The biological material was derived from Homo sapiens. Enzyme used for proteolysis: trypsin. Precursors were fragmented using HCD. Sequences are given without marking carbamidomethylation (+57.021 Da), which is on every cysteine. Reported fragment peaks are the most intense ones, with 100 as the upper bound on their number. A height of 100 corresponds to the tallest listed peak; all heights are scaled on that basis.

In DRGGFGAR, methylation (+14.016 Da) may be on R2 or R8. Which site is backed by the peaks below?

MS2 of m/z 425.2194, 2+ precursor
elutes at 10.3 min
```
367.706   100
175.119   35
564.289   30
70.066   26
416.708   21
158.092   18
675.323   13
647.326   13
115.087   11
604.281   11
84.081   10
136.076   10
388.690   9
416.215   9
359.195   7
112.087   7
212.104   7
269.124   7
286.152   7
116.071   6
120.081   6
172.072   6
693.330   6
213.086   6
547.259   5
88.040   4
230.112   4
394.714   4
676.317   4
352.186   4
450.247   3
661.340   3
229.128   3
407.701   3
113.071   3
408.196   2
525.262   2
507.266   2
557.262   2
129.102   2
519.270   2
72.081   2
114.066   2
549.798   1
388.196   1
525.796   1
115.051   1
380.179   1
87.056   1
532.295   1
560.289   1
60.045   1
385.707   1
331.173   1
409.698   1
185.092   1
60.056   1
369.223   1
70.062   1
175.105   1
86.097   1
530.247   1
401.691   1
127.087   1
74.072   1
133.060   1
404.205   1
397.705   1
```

On the basis of y1 at 175.119, y6 at 564.289 and b7 at 675.323, the site that fits is R2, not R8. R2 is the site: DR[+14.0157]GGFGAR.

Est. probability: 99%
Marked peaks: 87.056 [internal GG-CO], 88.040 [a1], 112.087 [imm(R-NH3)], 115.051 [internal GG], 120.081 [imm(F)], 158.092 [y1-NH3], 175.119 [y1], 229.128 [y2-NH3], 269.124 [b2-NH3], 286.152 [b2], 359.195 [y7-NH3++], 367.706 [y7++], 416.215 [p-H2O++], 416.708 [p-NH3++], 450.247 [y4], 507.266 [y5], 519.270 [a5], 547.259 [b5], 564.289 [y6], 604.281 [b6], 647.326 [a7], 675.323 [b7]